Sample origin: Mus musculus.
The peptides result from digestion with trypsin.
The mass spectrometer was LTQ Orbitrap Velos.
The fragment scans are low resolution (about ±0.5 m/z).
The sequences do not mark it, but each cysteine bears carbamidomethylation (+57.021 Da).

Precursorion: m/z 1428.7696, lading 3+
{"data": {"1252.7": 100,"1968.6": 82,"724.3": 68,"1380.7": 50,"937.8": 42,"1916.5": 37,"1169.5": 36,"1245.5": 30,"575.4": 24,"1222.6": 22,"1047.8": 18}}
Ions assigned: b10^2 575.4 | b6 724.3 | y12 1252.7 | y13 1380.7
Best candidate: LLSHCLLVTLASHHPADFTPAVHASLDKFLASVSTVLTSK
Chance of being right: 30%
Next best: LLSHCLLVTLASHHPADFTPAVHASLDKFIASVSTVLTSK (30%)
Mass alone cannot separate the I and L versions.